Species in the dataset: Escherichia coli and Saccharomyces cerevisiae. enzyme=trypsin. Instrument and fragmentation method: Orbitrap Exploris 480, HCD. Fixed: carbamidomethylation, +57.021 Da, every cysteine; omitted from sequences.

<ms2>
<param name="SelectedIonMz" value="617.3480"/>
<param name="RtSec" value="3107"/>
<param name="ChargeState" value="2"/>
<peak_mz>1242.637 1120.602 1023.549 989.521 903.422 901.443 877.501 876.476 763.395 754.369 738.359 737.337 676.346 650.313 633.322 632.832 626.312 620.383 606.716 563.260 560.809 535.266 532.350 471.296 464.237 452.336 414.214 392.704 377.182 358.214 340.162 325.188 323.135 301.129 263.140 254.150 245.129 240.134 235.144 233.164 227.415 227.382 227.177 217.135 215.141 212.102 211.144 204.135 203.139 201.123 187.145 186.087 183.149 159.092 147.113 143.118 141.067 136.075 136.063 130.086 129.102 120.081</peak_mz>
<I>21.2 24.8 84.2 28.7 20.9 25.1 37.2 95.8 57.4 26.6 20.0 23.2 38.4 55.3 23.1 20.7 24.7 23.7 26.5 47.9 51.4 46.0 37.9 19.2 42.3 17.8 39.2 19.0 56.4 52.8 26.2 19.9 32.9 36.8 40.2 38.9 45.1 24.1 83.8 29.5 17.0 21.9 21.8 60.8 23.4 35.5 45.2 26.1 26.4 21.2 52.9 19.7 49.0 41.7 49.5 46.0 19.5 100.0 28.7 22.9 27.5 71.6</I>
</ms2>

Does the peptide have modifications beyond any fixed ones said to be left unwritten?
Modifications to report: none.

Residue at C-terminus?
Lysine (K)

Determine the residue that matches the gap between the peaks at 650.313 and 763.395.
The interval measures 113.082 and matches leucine or isoleucine (L/I), residue mass 113.084.

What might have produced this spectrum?
IPFLLWTSEK, near certain

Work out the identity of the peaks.
120.08 immonium F, 129.10 y1-H2O, 130.09 y1-NH3, 147.11 y1, 159.09 immonium W, 183.15 a2, 211.14 b2, 358.21 b3, 464.24 y4, 471.30 b4, 560.81 y9++, 650.31 y5, 763.40 y6, 876.48 y7, 1023.55 y8, 1120.60 y9

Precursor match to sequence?
The error is +0.8 ppm, given a calculated m/z of 617.3475.

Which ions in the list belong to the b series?
b2, b3 and b4.

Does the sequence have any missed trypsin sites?
Zero.

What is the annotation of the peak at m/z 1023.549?
The annotation at m/z 1023.549 is y8, which stands for the last 8 residues (FLLWTSEK), charge 1+.